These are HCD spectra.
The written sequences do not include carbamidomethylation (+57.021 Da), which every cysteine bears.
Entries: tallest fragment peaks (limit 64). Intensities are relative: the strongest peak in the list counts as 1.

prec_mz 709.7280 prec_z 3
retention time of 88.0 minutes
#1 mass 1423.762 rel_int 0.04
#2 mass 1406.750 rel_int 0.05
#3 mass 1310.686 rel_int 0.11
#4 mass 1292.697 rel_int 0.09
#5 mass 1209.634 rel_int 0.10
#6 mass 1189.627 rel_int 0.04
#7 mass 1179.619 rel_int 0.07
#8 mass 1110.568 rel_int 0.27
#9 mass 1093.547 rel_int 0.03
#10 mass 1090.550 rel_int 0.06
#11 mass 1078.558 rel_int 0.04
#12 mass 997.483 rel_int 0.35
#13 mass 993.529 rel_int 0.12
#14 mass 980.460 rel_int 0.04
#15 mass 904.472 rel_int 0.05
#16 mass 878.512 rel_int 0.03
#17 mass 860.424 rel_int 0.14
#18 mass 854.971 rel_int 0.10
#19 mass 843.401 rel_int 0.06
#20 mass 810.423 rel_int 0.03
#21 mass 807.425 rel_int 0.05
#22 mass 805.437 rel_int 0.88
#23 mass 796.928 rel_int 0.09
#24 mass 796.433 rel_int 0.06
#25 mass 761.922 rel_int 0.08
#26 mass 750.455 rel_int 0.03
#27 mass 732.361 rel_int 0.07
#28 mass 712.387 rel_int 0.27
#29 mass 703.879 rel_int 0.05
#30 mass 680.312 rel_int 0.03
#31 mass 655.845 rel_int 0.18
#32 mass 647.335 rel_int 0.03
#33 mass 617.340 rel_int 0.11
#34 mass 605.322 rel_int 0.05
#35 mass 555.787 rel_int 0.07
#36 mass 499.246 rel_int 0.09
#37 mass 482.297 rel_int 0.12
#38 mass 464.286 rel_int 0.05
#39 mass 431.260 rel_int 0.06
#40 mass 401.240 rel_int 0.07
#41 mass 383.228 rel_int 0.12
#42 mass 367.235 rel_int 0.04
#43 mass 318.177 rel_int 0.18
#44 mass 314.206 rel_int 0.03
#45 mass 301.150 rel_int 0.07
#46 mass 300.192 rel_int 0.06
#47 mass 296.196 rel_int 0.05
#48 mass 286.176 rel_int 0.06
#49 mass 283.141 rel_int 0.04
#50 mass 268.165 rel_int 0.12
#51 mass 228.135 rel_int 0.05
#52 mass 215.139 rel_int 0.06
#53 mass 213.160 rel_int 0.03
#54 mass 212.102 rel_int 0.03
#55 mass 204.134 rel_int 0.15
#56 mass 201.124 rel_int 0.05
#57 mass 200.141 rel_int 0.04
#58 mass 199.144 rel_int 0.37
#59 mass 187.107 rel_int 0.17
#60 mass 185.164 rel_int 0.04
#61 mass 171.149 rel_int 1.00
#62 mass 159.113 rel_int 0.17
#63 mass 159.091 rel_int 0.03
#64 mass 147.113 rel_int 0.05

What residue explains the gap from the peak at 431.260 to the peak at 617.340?
It works out to 186.080, which fits tryptophan (W) (residue mass 186.079).

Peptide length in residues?
The peptide is 18 residues long.

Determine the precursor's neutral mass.
Neutral mass: 2126.162 Da; formula: (m/z − 1.00728) × 3.

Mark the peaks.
[(147.113, "y1"), (159.091, "imm(W)"), (171.149, "int(VV-CO)"), (185.164, "int(VL-CO)"), (187.107, "y2-NH3"), (199.144, "int(VV)"), (200.141, "int(LN-CO)"), (201.124, "int(TV)"), (204.134, "y2"), (213.160, "int(VL)"), (215.139, "int(LT)"), (228.135, "int(LN)"), (268.165, "int(VVS-H2O)"), (286.176, "int(VVS)"), (296.196, "int(VLT-H2O)"), (300.192, "int(SVL)"), (301.150, "y3-NH3"), (314.206, "int(VLT)"), (318.177, "y3"), (401.240, "int(SVLT)"), (431.260, "y4"), (499.246, "y8 2+"), (555.787, "y9 2+"), (605.322, "y10 2+"), (617.340, "y5"), (647.335, "y11-NH3 2+"), (655.845, "y11 2+"), (703.879, "y12-NH3 2+"), (712.387, "y12 2+"), (732.361, "y6"), (761.922, "y13 2+"), (796.433, "y14-H2O 2+"), (796.928, "y14-NH3 2+"), (805.437, "y14 2+"), (843.401, "y7-NH3"), (854.971, "y15 2+"), (860.424, "y7"), (980.460, "y8-NH3"), (997.483, "y8"), (1093.547, "y9-NH3"), (1110.568, "y9"), (1209.634, "y10"), (1310.686, "y11"), (1406.750, "y12-NH3"), (1423.762, "y12")]

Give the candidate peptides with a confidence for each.
YRVVSVLTVLHQDWLNGK, probability 0.99

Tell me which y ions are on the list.
y1, y2, y3, y4, y5, y6, y7, y8, y9, y10, y11, y12, y13, y14 and y15.

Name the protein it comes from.
Immunoglobulin gamma-1 heavy chain (P0DOX5), residues 302 to 319 (not unique: other genes encoding it, 2).

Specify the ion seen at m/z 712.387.
m/z 712.387 is y12 2+: the last 12 residues (LTVLHQDWLNGK), charge 2+.

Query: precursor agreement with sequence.
The mass error is -0.7 ppm, as the calculated m/z is 709.7285.